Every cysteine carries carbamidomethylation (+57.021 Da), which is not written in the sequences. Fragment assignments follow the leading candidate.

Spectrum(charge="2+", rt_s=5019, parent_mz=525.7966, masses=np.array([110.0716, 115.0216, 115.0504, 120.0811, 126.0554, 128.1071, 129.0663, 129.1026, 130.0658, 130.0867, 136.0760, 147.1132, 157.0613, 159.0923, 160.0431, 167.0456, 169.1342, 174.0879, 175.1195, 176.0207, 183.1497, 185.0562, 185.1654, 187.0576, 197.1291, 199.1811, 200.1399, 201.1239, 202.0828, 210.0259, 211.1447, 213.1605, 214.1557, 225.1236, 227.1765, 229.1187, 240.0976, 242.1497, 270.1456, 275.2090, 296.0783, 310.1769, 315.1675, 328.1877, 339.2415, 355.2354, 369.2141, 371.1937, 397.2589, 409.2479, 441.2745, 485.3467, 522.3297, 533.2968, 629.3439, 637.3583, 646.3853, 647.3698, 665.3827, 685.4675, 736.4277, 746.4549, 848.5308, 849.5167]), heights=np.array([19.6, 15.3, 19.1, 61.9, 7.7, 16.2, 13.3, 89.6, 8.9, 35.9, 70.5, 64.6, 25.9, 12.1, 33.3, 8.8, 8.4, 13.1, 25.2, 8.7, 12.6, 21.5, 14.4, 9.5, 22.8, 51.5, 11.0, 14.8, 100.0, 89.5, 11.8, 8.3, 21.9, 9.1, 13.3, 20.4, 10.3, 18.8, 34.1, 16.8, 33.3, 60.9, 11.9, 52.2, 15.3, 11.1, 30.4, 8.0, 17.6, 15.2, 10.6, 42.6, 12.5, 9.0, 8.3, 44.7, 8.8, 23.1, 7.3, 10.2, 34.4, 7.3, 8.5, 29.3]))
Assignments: 129.10 = y(1)-18 | 130.09 = y(1)-17 | 136.08 = Imm-Y | 147.11 = y(1) | 174.09 = a(2) | 185.06 = b(2)-17 | 202.08 = b(2) | 310.18 = y(2) | 315.17 = b(3) | 328.19 = internal LVD | 409.25 = y(3) | 441.27 = internal LVDL | 522.33 = y(4) | 637.36 = y(5) | 736.43 = y(6) | 849.52 = y(7)
Best match: SNLVDLVYK
Confidence: very high
Competing matches: nothing close
Calculated mass: 1049.5757 Da; Mass error: +2.8 ppm; Explained intensity: 42%; Bonds covered: 7 of 8; Neutral mass: 1049.579 Da; Order not fixed by the main ion series: S1-N2
Likely co-fragmented peptide: IIQIEQYSLPLKK/3 at m/z 524.98, with 227.18 = b(2) | 275.21 = y(2) | 355.24 = b(3) | 485.35 = y(4) | 685.47 = y(6) | 848.53 = y(7)

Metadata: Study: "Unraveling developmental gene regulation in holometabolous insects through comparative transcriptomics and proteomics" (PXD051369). The sample comes from Bombyx mori. The sample: material: whole animal; time: pupa, day 3 post-pupation; stage: pupa. Protein digestion was performed with trypsin. MS/MS on Orbitrap Exploris 480, fragmentation by HCD.